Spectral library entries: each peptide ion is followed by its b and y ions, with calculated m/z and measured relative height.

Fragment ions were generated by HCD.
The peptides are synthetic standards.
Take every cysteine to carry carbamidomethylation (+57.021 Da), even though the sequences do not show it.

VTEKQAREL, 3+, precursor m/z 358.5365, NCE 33
132.102	7	y1
372.722	19	y6++
417.246	11	y3
437.243	6	y7++
487.767	8	y8++
488.283	61	y4
616.341	100	y5
744.436	71	y6
873.479	8	y7

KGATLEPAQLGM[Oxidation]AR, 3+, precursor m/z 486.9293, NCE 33
175.119	5	y1
186.124	7	b2
197.099	1	y3++
225.610	1	y4++
246.156	5	y2
257.161	3	b3
282.152	5	y5++
300.671	3	b6++
346.181	1	y6++
349.198	9	b7++
358.208	5	b4
384.716	3	b8++
393.191	3	y3
430.226	8	y8++
450.213	62	y4
471.293	16	b5
505.287	1	b10++
563.297	49	y5
600.335	100	b6
637.332	1	y12++
691.356	27	y6
697.388	2	b7
762.393	7	y7
768.425	27	b8
859.445	4	y8
896.484	17	b9

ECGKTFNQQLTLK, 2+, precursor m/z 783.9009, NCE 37
147.113	100	y1
260.197	60	y2
290.081	37	b2
347.102	4	b3
361.245	69	y3
474.329	46	y4
475.197	4	b4
547.240	5	b9++
576.245	18	b5
602.387	13	y5
610.854	5	y10++
639.364	5	y11++
719.380	10	y12++
723.313	10	b6
730.446	15	y6
844.489	34	y7
965.415	12	b8
991.557	44	y8
1092.605	61	y9
1220.700	4	y10
1277.721	19	y11

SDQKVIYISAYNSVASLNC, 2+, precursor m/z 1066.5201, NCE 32
179.048	19	y1
293.091	100	y2
331.125	13	b3
406.175	19	y3
459.220	16	b4
493.208	13	y4
558.288	45	b5
564.245	26	y5
671.372	53	b6
735.367	17	b13++
834.436	37	b7
947.520	44	b8
1034.552	5	b9
1105.589	16	b10
1268.652	5	b11
1382.695	4	b12

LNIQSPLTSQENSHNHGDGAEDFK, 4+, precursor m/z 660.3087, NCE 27
147.113	5	y1
228.134	100	b2
294.181	44	y2
341.218	20	b3
409.208	4	y3
469.277	5	b4
488.212	1	y9++
545.233	2	y10++
556.309	6	b5
591.247	6	y16+++
609.288	1	y5
613.763	3	y11++
624.930	5	y17+++
653.362	3	b6
657.279	4	y12++
662.624	4	y18+++
666.309	7	y6
694.975	58	y19+++
714.300	11	y13++
723.986	65	y20+++
766.446	3	b7
766.672	10	y21+++
778.822	13	y14++
781.336	2	y7
782.351	1	b22+++
804.367	11	y22+++
831.374	1	b23+++
838.358	6	y8
842.381	2	y23+++
842.851	6	y15++
867.493	1	b8
886.367	27	y16++
936.891	27	y17++
975.417	2	y9
993.433	7	y18++
1041.959	30	y19++
1085.475	26	y20++
1089.460	1	y10
1149.505	3	y21++

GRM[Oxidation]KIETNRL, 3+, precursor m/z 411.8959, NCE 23
132.102	1	y1
214.130	3	b2
245.134	9	b4++
301.676	44	b5++
361.165	3	b3
366.197	18	b6++
373.214	9	y6++
402.246	13	y3
416.721	3	b7++
437.261	2	y7++
489.260	36	b4
503.294	62	y4
510.779	5	y8++
602.344	5	b5
632.336	100	y5
745.420	9	y6

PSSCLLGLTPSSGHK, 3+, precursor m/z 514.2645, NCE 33
147.113	36	y1
185.092	7	b2
272.124	2	b3
284.172	7	y2
306.659	32	y6++
357.182	12	y7++
428.225	10	y4
432.155	12	b4
442.235	7	y9++
515.257	18	y5
545.239	24	b5
612.310	100	y6
658.323	9	b6
713.358	27	y7
715.344	31	b7
722.367	4	y14++
828.428	12	b8
883.463	18	y9

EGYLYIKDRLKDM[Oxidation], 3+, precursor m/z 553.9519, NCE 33
166.053	11	y1
187.071	8	b2
281.080	10	y2
339.684	4	y5++
350.135	8	b3
397.197	4	y6++
409.175	3	y3
461.245	33	y7++
463.219	1	b4
517.787	57	y8++
522.259	2	y4
569.798	1	b9++
599.318	100	y9++
655.860	37	y10++
678.360	3	y5
690.388	1	b11++
737.392	7	y11++
747.901	4	b12++
765.903	8	y12++
793.387	6	y6
921.482	10	y7
1034.566	3	y8
1197.630	2	y9

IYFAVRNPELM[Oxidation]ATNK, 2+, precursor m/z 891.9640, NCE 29
147.113	54	y1
261.156	100	y2
277.155	75	b2
362.203	80	y3
424.223	31	b3
433.241	59	y4
495.260	13	b4
545.788	18	b9++
580.276	27	y5
594.329	13	b5
602.330	22	b10++
675.847	18	b11++
680.356	9	y12++
693.360	22	y6
750.430	41	b6
753.890	31	y13++
761.890	10	b13++
835.422	27	y14++
864.473	75	b7
919.455	22	y8
1033.498	18	y9
1090.568	93	b9
1189.599	23	y10
1203.652	73	b10
1350.688	26	b11
1359.705	14	y12
1421.725	44	b12
1506.773	13	y13
1522.772	43	b13
1636.815	14	b14

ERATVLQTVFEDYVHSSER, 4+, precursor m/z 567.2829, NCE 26
175.119	2	y1
279.156	1	b5++
308.146	4	y5++
335.698	5	b6++
357.680	1	y6++
391.194	2	y3
399.727	5	b7++
423.523	3	y10+++
439.212	5	y7++
450.251	8	b8++
456.546	3	y11+++
458.236	3	b4
478.226	10	y4
496.725	8	y8++
557.304	41	b5
561.247	16	y9++
615.284	15	y5
634.781	100	y10++
670.388	28	b6
684.315	22	y11++
714.353	6	y6
734.839	33	y12++
798.447	10	b7
798.868	5	y13++
877.416	4	y7
899.495	8	b8
992.443	6	y8
998.563	2	b9
1121.486	2	y9
1268.554	3	y10

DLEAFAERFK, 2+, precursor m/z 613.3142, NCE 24
147.113	12	y1
229.118	92	b2
294.181	11	y2
358.161	71	b3
399.219	5	y6++
429.198	50	b4
434.737	35	y7++
450.282	24	y3
466.727	4	b8++
499.259	100	y8++
555.801	58	y9++
576.266	13	b5
579.325	32	y4
647.304	7	b6
650.362	83	y5
776.346	6	b7
797.430	98	y6
868.468	96	y7
932.447	17	b8
997.510	58	y8
1079.516	15	b9

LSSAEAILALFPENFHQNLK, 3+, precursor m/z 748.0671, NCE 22
147.113	2	y1
201.123	71	b2
260.197	1	y2
288.155	6	b3
359.193	12	b4
374.240	3	y3
488.235	21	b5
502.298	3	y4
559.272	28	b6
563.786	38	y9++
637.320	54	y10++
672.356	28	b7
693.862	48	y11++
729.380	100	y12++
785.440	16	b8
785.922	84	y13++
786.426	81	y6
842.464	43	y14++
856.477	10	b9
877.983	41	y15++
900.469	1	y7
942.504	32	y16++
969.562	7	b10
978.023	15	y17++
1021.539	53	y18++
1065.055	22	y19++
1116.630	2	b11
1126.564	21	y9
1273.632	6	y10
1386.716	2	y11
1457.754	2	y12

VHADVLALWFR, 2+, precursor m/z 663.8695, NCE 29
175.119	3	y1
237.135	68	b2
308.172	18	b3
322.187	3	y2
423.199	11	b4
508.267	6	y3
522.267	9	b5
614.335	72	y10++
621.351	6	y4
635.351	5	b6
692.388	14	y5
706.388	4	b7
805.472	21	y6
819.472	3	b8
904.540	14	y7
1005.552	1	b9
1019.567	31	y8
1090.604	100	y9
1152.620	1	b10
1227.663	1	y10